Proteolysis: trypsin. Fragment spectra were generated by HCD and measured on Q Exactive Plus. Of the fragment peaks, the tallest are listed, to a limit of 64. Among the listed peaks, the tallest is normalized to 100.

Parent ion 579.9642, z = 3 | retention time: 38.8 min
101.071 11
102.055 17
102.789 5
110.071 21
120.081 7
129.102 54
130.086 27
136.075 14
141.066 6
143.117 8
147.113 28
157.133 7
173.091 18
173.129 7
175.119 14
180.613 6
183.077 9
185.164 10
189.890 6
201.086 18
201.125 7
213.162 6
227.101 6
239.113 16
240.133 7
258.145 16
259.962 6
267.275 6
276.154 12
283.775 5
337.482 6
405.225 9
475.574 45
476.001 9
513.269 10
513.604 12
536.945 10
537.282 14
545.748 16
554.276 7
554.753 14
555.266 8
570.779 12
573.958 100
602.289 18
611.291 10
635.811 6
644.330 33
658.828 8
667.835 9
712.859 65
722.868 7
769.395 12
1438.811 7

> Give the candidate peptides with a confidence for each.
EALHNEREEILQEK - very strong, 99%

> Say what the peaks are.
ion	m/z
imm. Q	101.071
a1	102.055
imm. H	110.071
y1-H2O	129.102
y1-NH3	130.086
y1	147.113
a2	173.091
b2-H2O	183.077
b2	201.086
y2-H2O	258.145
y2	276.154
y11+++	475.574
y12+++	513.269
y12+++ 13C	513.604
y13+++	536.945
y13+++ 13C	537.282
b9-H2O++	545.748
b9++	554.753
p-H2O+++	573.958
b10-H2O++	602.289
b10++	611.291
y10-NH3++	635.811
y10++	644.330
b11-H2O++	658.828
b11++	667.835
y11++	712.859
b12-H2O++	722.868
y12++	769.395